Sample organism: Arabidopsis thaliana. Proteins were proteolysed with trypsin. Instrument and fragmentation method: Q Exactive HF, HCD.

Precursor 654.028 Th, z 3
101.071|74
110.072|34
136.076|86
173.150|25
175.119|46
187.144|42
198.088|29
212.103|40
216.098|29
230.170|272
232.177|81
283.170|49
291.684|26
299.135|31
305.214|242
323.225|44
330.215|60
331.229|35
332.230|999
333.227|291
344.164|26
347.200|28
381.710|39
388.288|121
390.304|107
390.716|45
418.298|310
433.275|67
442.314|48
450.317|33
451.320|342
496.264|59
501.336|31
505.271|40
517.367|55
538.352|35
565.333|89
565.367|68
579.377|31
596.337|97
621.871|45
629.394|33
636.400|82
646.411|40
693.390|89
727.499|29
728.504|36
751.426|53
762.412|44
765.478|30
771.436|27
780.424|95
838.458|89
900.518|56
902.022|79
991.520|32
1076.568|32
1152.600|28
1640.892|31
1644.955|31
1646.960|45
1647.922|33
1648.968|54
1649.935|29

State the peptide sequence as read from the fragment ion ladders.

The precursor at m/z 654.028 with charge 3+ has a neutral mass of 1959.062 Da.

Here is the y series, read from the C-terminus and starting from water plus a proton (19.018):
y1 451.320: +432.302 = K(+304.21)
y2 565.367: +114.047 = N
y3 636.400: +71.033 = A
y4 751.426: +115.026 = D
y5 838.458: +87.032 = S
Last y -> MH+ (whole peptide): 1121.61 = an unassigned stretch

The b-ion series, read from the N-terminus, with a start of 1.007 (one proton):
b1 418.298: +417.291 = L/I with the terminal +304.21
b2 565.333: +147.035 = M(+15.99)
b3 693.390: +128.057 = Q
b4 780.424: +87.034 = S

Between the cleavages of b 780.424 and y 838.458, by the precursor mass: 342.19 = a gap, perhaps R + W

The steps fix (+304.21)-LM(+15.99)QS<342.19>SDANK(+304.21), where a mass stands for residues that they leave open. I and L are not distinguished.

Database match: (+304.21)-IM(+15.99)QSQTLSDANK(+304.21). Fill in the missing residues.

- QTL: calculated 342.190, observed 342.19
Peptide mass: 1959.059 Da (calculated).

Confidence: near certain, 99%
Fragment annotation:
y1: 451.320
b1: 418.298
cleaved tag: 305.214
a1: 390.304
b4: 780.424
b2: 565.333
b3: 693.390
y5: 838.458
y3: 636.400
Q immonium: 101.071
y2: 565.367
y4: 751.426
b4-18: 762.412
b3-64: 629.394
b6-18: 991.520
b2-64: 501.336